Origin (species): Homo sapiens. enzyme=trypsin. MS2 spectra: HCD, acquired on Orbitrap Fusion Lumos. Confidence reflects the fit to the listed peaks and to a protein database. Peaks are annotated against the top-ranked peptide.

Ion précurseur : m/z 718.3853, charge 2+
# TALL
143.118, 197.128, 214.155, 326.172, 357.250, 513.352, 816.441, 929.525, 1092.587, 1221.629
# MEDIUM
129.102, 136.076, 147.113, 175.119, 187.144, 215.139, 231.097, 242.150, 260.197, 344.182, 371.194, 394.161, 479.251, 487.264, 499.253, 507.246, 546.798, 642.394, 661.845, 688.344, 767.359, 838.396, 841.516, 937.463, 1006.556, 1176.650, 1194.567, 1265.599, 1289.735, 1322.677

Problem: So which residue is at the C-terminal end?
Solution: It is lysine (K).

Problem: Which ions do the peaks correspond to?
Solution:
- y1 +K, 147.11
- y4 +PLR, 513.35
- y5 +E, 642.39
- y6 +C(pam), 816.44
- y7 +L, 929.53
- y8 +Y, 1092.59
- y8²⁺, 546.80
- y9 +E, 1221.63
- y10 +T, 1322.68
- y10²⁺, 661.85
- b2 +IT, 215.14
- b3 +E, 344.18
- b4 +Y, 507.25
- y1-H2O, 129.10
- b2-H2O, 197.13
- b3-H2O, 326.17
- a2, 187.14
- a4, 479.25
- int. TE, 231.10
- int. TEY, 394.16
- imm. Y, 136.08

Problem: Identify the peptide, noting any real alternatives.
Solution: ITEYLC(pam)EPLRK (high, 90%)

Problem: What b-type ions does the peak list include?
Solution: b2, b3 and b4.

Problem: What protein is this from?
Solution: AP-1 complex subunit beta-1 (AP1B1, Q10567), residues 118 to 128; it is shared, with other genes numbering 1.

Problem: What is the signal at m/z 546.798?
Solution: m/z 546.798 corresponds to y8²⁺, i.e. the last 8 residues (YLCEPLRK), charge 2+.